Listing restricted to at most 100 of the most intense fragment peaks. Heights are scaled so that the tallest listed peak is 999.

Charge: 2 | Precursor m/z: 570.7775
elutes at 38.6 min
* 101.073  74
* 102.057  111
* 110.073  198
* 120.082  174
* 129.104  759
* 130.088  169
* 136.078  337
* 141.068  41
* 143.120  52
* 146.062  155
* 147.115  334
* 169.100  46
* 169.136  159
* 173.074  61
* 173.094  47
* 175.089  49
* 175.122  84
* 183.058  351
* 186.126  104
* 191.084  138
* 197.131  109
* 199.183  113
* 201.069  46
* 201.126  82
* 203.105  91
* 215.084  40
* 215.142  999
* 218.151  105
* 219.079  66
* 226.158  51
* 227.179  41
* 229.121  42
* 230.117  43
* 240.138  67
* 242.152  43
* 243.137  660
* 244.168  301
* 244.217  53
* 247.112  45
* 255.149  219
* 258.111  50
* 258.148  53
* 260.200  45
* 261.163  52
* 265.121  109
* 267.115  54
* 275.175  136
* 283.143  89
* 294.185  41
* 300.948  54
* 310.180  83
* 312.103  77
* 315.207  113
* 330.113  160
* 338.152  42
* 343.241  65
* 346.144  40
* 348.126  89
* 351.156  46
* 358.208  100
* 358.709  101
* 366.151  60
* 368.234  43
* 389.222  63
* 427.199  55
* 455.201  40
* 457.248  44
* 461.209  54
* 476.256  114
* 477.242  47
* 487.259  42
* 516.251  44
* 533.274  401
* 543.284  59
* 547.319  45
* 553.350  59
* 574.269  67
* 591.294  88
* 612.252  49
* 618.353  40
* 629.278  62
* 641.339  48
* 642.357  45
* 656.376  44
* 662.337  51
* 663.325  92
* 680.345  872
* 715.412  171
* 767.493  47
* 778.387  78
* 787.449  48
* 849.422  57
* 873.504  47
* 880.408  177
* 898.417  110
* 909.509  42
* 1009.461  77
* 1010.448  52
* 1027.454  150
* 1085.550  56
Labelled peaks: 102.06 = imm. E | 120.08 = imm. F | 201.13 = y2-NH3 | 215.14 = a2 | 218.15 = y2 | 230.12 = y5-NH3 2+ | 243.14 = b2 | 258.15 = y3-NH3 | 275.18 = y3 | 389.22 = y4 | 461.21 = b3 | 476.26 = y5 | 516.25 = y6-NH3 | 533.27 = y6 | 662.34 = y7-H2O | 663.33 = y7-NH3 | 680.35 = y7 | 880.41 = y8-H2O | 898.42 = y8 | 1027.45 = y9
Putative IDs:
1) IEW[Dioxidation]FGSNGKA | 0.90
Calculated monoisotopic mass: 1139.5247 Da
Error: +13.8 ppm
Bonds covered: 8 of 9
Observed mass: 1139.540 Da
Residues the ladder does not order: K9-A10

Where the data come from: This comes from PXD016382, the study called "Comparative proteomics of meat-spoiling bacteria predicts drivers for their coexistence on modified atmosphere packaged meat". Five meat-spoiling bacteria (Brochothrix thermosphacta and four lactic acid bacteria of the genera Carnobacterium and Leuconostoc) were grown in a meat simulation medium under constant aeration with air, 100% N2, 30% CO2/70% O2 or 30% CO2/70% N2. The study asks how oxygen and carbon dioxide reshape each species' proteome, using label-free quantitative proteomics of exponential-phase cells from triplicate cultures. Sample conditions: material: bacterial cells; medium: meat simulation medium; time: exponential growth phase. Digestion of the proteins employed trypsin. Spectra were acquired by HCD fragmentation; the instrument was Q Exactive HF-X.